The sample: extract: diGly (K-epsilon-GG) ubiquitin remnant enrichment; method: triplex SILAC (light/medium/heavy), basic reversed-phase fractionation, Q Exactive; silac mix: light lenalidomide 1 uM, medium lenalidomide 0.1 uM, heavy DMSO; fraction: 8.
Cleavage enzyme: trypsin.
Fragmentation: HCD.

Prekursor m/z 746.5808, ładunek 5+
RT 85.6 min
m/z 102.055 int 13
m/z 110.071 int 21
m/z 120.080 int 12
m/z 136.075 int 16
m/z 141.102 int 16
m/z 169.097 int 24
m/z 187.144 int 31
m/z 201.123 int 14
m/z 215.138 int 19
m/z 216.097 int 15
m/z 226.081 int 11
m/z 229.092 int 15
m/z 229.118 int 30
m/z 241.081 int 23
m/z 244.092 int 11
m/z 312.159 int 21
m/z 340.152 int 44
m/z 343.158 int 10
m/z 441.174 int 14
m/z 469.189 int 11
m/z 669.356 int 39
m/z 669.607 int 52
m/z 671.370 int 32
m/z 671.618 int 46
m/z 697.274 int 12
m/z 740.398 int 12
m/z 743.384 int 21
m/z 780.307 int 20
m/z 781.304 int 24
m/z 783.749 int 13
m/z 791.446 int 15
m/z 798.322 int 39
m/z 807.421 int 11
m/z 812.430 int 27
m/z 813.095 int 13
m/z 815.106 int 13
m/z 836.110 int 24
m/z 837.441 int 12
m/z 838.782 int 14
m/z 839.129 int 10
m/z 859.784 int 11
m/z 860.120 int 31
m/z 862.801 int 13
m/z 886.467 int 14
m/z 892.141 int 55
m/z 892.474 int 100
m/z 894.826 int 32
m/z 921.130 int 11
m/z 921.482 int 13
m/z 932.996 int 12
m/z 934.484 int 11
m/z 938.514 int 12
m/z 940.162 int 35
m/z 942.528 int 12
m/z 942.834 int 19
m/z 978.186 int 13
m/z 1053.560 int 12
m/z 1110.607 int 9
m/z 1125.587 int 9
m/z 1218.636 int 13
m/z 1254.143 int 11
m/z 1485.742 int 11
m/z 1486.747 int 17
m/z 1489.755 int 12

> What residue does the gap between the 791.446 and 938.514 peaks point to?
It works out to 147.068, which fits phenylalanine (F) (residue mass 147.068).

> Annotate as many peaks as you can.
{"791.446": "y7", "938.514": "y8", "1485.742": "y12", "743.384": "y12 2+", "807.421": "y13 2+", "1053.560": "y17 2+", "740.398": "y18 3+", "812.430": "y20 3+", "836.110": "y21 3+", "859.784": "y22 3+", "892.141": "y23 3+", "921.130": "y24 3+", "940.162": "y25 3+", "241.081": "b2", "340.152": "b3", "469.189": "b4", "697.274": "b6", "798.322": "b7", "921.482": "y8-NH3", "780.307": "b7-H2O", "781.304": "b7-NH3", "312.159": "a3", "343.158": "VEN internal", "102.055": "E immonium", "110.071": "H immonium", "120.080": "F immonium", "136.075": "Y immonium", "860.120": "y22 3+ isotope", "892.474": "y23 3+ isotope", "1486.747": "y12 isotope"}

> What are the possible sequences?
[Gln->pyro-Glu]-QEVENNTLGSPAASELLEHLKPTYWFSAHLHVK, very high, 99%

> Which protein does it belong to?
Lariat debranching enzyme (DBR1, Q9UK59), residues 198 to 230.

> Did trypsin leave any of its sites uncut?
Zero missed sites.